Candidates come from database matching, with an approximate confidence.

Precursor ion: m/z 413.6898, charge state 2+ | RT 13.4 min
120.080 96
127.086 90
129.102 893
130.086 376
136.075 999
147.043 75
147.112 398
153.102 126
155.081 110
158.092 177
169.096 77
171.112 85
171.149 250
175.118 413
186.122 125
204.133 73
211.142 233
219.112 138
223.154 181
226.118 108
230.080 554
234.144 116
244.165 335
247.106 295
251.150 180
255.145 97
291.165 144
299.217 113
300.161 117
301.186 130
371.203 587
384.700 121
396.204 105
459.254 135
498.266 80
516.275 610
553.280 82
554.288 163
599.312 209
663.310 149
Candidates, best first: {"YM[+15.9949]GPAGSK": "99%"}
Bond coverage: 6 of 7; Source protein: DNA mismatch repair protein Msh2 (Msh2, P43247); Position in protein: 66-73; Protein's organism: Mus musculus; Order not shown by the fragments: P4-A5
Assigned peaks:
120.080 96 n/a
127.086 90 n/a
129.102 893 y(1)-H2O
130.086 376 y(1)-NH3
136.075 999 immonium Y
147.043 75 n/a
147.112 398 y(1)
153.102 126 n/a
155.081 110 n/a
158.092 177 n/a
169.096 77 n/a
171.112 85 n/a
171.149 250 n/a
175.118 413 n/a
186.122 125 n/a
204.133 73 n/a
211.142 233 n/a
219.112 138 n/a
223.154 181 n/a
226.118 108 internal-GPA
230.080 554 n/a
234.144 116 y(2)
244.165 335 n/a
247.106 295 b(2)-CH4SO
251.150 180 n/a
255.145 97 n/a
291.165 144 y(3)
299.217 113 n/a
300.161 117 n/a
301.186 130 n/a
371.203 587 n/a
384.700 121 n/a
396.204 105 n/a
459.254 135 y(5)
498.266 80 y(6)-H2O
516.275 610 y(6)
553.280 82 n/a
554.288 163 n/a
599.312 209 y(7)-CH4SO
663.310 149 y(7)

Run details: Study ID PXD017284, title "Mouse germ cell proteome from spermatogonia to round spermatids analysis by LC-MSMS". The sample under study is from Mus musculus. Sample conditions: material: male germ cells; fraction: fraction 2. The digest was prepared with trypsin. Measured on Q Exactive HF (HCD).